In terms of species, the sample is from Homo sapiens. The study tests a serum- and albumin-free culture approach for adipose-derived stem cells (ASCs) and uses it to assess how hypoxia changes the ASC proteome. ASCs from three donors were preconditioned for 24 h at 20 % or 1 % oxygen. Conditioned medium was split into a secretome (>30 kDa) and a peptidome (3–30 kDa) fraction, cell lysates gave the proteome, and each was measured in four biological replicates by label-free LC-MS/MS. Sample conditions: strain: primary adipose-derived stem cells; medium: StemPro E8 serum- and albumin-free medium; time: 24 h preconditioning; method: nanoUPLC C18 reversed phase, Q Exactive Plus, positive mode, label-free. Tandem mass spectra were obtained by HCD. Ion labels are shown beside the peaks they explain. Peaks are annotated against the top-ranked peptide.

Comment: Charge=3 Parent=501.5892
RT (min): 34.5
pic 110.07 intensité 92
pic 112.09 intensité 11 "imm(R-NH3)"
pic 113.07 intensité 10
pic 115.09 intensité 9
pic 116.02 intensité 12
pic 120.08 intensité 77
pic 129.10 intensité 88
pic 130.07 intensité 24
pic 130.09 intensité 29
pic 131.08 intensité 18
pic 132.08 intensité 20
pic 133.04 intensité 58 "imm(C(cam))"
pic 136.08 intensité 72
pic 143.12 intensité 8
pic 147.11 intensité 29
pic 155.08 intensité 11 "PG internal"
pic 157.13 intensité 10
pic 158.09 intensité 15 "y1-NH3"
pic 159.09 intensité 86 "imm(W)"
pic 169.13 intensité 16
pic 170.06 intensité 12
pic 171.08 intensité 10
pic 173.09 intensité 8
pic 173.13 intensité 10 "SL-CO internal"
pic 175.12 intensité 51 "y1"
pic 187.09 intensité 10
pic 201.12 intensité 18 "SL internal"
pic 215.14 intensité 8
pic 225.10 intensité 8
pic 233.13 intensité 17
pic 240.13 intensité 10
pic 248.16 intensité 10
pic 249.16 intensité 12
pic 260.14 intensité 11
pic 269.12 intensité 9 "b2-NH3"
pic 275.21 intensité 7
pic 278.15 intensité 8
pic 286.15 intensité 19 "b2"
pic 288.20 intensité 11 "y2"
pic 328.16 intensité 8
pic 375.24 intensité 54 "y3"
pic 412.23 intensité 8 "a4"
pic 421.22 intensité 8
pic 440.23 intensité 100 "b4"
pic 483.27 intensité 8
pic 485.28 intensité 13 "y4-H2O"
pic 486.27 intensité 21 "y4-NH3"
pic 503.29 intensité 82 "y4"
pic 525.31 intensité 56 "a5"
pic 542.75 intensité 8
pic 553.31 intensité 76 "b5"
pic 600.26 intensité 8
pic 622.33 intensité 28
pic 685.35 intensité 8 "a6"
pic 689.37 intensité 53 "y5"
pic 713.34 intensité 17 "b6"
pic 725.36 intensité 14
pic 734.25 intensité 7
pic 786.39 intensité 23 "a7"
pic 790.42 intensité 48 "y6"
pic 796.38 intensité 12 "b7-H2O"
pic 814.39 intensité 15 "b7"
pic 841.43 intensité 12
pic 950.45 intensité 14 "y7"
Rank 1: REPGLC(cam)TWQSLR - firm, 99%
PTMs: carbamidomethylation on C6
Monoisotopic mass: 1501.7460 Da
Error: -0.1 ppm
Explained intensity: 55%
Bond coverage: 9 of 11
Protein's organism: Homo sapiens
Measured neutral mass: 1501.746 Da
Residues the ladder does not order: R1-E2, P3-G4